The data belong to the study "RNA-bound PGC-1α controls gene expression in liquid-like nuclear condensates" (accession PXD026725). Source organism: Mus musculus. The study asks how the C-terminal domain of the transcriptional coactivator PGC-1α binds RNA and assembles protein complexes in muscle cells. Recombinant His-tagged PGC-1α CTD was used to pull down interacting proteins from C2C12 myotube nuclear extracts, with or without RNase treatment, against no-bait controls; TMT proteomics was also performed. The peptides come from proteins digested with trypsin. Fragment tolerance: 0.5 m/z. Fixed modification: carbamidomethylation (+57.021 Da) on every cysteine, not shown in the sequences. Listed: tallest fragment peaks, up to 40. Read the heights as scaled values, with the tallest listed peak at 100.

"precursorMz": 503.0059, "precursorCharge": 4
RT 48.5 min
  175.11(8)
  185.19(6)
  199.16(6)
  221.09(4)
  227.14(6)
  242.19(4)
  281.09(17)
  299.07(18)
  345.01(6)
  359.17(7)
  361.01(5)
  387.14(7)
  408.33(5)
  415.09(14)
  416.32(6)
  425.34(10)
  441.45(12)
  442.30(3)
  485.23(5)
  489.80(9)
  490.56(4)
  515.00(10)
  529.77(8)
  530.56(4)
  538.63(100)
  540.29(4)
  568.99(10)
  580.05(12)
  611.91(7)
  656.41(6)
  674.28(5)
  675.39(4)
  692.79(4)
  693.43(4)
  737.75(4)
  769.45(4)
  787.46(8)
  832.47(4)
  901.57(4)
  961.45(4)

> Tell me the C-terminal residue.
R = arginine.

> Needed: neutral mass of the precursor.
Result 2007.994 Da; calc: (m/z − 1.00728) × 4.

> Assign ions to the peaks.
  175.11 y1
  242.19 b2
  425.34 y6(2+)
  489.80 y7(2+)
  538.63 y8(2+)
  611.91 y9(2+)
  656.41 b6-H2O
  674.28 b6
  787.46 b7
  832.47 y6-NH3
  961.45 y7-NH3

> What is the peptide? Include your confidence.
LKTEDSLM[Oxidation]PEEEFLRR
Posterior probability: 0.99

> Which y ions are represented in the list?
y1, y6, y7, y8 and y9.

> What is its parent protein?
Splicing factor 3A subunit 1 (Sf3a1, Q8K4Z5), residues 683 to 698.